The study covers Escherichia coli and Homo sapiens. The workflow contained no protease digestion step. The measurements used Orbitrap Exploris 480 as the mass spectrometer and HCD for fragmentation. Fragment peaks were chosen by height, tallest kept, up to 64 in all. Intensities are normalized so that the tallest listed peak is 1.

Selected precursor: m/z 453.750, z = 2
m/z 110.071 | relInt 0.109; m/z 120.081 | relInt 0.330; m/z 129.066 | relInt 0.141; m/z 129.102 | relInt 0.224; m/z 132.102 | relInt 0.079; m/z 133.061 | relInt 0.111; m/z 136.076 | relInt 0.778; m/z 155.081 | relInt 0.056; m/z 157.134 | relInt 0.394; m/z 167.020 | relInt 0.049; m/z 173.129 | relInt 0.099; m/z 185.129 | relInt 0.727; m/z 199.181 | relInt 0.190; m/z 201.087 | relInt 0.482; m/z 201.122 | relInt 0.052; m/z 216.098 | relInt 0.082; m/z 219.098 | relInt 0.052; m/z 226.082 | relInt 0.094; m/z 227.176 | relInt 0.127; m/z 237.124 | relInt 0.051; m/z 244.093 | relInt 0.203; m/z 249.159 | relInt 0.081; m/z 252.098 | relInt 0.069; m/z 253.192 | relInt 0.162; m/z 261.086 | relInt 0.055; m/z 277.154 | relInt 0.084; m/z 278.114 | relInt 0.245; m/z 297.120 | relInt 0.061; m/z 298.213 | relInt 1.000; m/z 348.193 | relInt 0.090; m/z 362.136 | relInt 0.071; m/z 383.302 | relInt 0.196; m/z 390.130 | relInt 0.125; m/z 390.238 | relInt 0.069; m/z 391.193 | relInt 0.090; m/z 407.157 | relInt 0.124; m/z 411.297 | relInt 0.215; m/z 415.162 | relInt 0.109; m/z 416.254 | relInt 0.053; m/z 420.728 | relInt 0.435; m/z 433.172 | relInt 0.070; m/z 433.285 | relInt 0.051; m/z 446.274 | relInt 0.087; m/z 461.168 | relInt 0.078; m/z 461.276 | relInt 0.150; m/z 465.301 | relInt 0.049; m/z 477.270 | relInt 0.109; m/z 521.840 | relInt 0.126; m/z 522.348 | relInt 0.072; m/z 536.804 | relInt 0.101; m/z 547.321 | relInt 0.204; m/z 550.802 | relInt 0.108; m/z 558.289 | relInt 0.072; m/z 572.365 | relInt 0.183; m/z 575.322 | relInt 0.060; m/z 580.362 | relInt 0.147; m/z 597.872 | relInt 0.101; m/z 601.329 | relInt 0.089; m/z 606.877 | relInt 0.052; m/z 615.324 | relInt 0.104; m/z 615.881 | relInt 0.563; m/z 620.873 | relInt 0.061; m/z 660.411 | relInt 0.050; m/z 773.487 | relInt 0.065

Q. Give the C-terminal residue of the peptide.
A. Alanine, symbol A.

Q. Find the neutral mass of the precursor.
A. 905.485 Da; that is (m/z − 1.00728) times 2.

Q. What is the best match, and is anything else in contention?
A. LALIYNEA
How sure: 0.90
Runners-up: none

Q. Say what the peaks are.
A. 219.098 y2 | 185.129 b2 | 298.213 b3 | 411.297 b4 | 201.087 y2-H2O | 157.134 a2 | 383.302 a4 | 390.238 internal LIY | 407.157 internal YNE | 461.276 internal ALIY | 136.076 immonium Y

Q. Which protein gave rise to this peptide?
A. Protein S100-A6 (S100A6, P06703, Homo sapiens), residues 80 to 87.

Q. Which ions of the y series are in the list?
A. y2.

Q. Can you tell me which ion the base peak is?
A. m/z 298.213 is b3: the first 3 residues (LAL), charge 1+.

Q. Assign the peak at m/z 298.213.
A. The annotation at m/z 298.213 is b3, which stands for the first 3 residues (LAL), charge 1+.